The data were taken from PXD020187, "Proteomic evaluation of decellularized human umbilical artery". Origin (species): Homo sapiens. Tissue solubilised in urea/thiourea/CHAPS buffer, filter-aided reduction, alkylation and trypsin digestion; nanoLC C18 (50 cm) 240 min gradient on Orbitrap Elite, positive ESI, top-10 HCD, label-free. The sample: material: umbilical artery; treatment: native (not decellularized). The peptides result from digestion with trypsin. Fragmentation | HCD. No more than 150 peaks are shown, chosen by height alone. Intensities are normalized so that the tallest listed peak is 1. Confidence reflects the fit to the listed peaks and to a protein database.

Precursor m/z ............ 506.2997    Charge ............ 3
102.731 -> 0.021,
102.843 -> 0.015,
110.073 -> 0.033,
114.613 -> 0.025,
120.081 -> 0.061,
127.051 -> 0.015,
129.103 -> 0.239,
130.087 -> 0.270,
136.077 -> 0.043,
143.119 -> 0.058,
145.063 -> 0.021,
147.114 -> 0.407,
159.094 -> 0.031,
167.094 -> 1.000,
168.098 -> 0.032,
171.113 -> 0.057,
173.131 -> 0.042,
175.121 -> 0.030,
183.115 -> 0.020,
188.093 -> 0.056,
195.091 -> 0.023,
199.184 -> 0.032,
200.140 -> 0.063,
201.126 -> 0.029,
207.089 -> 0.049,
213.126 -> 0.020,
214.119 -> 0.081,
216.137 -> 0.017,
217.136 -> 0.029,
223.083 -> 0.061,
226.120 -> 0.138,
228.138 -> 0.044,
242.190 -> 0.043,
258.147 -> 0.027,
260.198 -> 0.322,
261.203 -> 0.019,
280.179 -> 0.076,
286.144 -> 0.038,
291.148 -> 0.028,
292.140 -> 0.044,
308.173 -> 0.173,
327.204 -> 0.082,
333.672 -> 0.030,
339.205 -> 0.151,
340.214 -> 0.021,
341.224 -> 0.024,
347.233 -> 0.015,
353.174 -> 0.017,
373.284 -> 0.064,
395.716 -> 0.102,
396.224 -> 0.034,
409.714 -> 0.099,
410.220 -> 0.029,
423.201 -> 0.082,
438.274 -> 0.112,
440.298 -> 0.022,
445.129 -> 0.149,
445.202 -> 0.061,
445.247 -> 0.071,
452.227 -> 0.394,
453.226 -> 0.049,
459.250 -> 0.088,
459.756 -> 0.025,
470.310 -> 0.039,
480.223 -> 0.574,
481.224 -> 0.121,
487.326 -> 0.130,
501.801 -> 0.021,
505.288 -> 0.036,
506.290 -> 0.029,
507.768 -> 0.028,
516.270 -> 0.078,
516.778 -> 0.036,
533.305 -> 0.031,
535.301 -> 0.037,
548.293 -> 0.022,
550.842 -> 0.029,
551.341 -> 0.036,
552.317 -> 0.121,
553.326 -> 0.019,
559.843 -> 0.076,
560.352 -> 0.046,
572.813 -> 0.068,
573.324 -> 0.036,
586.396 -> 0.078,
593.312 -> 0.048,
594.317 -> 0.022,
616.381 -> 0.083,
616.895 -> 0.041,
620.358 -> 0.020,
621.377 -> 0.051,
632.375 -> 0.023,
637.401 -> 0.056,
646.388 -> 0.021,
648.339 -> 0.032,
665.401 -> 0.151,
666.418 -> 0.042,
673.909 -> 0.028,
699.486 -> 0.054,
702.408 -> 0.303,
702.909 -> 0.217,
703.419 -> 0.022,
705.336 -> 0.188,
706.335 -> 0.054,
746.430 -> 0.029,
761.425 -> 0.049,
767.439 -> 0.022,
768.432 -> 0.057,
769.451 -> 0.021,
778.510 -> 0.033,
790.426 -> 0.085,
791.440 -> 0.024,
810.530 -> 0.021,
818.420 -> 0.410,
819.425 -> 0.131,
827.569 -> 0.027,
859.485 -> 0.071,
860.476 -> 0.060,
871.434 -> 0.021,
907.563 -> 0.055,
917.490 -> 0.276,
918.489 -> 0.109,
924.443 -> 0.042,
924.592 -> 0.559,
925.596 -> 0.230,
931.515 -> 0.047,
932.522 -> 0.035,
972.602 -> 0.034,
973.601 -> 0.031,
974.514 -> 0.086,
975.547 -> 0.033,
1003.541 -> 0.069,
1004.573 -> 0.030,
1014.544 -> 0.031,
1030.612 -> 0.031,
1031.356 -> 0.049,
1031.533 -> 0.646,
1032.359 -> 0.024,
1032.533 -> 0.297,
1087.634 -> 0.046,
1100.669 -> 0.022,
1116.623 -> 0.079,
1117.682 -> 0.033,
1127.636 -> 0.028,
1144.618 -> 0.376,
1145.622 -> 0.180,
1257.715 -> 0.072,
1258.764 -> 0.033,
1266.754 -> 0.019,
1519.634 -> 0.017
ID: IGDLH(+57.02)PQIVNLLK
Estimated probability: 90%
Theoretical neutral mass: 1515.8773 Da | Precursor error: -0.0 ppm | Share of listed intensity explained: 48% | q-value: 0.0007 | From protein: Collagen alpha-3(VI) chain (COL6A3, P12111) | Position in protein: 1002-1014 | Taxon: Homo sapiens | Measured neutral mass: 1515.877 Da
Interpreted peaks: Imm-H at 110.073, y1-H2O+ at 129.103, y1-NH3+ at 130.087, a2+ at 143.119, y1+ at 147.114, b2+ at 171.113, y2-H2O+ at 242.190, a3+ at 258.147, y2+ at 260.198, y2+ 13C at 261.203, b3+ at 286.144, int(IVN) at 327.204, int(PQI) at 339.205, int(QIV) at 341.224, y3+ at 373.284, b7++ at 409.714, int(DLH(+57.02)) at 423.201, int(PQIV) at 438.274, int(GDLH(+57.02)) at 480.223, int(GDLH(+57.02)) 13C at 481.224, y4+ at 487.326, int(PQIVN) at 552.317, int(PQIVN) 13C at 553.326, y9++ at 559.843, b10++ at 572.813, y5+ at 586.396, b5+ at 593.312, b5+ 13C at 594.317, y10++ at 616.381, b11-H2O++ at 620.358, int(PQIVNL) at 665.401, y6+ at 699.486, y12++ at 702.408, y12++ 13C at 702.909, a7+ at 790.426, b7+ at 818.420, b7+ 13C at 819.425, y8-NH3+ at 907.563, y8+ at 924.592, y8+ 13C at 925.596, b8+ at 931.515, b8+ 13C at 932.522, a10+ at 1116.623, b10+ at 1144.618, b10+ 13C at 1145.622, b11+ at 1257.715